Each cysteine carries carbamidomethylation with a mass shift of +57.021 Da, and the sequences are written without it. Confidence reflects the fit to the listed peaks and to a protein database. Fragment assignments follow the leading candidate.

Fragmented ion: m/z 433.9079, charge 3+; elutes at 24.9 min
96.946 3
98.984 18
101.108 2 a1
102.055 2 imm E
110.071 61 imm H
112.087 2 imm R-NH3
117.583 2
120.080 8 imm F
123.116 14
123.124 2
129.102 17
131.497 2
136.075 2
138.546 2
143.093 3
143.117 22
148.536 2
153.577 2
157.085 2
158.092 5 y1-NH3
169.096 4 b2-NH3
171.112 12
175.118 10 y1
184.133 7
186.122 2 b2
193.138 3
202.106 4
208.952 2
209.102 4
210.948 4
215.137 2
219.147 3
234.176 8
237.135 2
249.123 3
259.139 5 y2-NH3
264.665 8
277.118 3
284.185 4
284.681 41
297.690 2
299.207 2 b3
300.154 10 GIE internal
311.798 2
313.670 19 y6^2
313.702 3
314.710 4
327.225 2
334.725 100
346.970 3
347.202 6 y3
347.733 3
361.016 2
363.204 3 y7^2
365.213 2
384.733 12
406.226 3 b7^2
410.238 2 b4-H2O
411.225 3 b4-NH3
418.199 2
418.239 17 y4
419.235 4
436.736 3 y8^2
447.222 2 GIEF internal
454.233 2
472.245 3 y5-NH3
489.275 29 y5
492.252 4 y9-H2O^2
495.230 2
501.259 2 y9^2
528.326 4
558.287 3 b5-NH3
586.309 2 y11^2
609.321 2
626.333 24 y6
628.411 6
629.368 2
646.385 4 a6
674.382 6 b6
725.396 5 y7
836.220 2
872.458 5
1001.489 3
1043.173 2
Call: KGIEFVHAAATR
Estimated confidence: high
Error: -5.9 ppm | Intensity explained: 41% | Backbone bonds with an ion: 10 of 11 | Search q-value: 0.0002 | Taxon: Nitrospira moscoviensis | Order not shown by the fragments: A10-T11

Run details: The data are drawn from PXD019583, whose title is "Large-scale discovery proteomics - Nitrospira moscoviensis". Organism of origin: Nitrospira moscoviensis. Sample details: run type: fraction series; strain: M-1; genome: NZ_CP011801.1; material: cells; medium: NOB mineral salts medium with nitrite; setting: membrane bioreactor, steady state; extract: soluble protein fraction, high pH reversed-phase fractionated; fraction: high pH fraction 5. The proteins had been digested by trypsin. For these measurements the instrument was Q Exactive.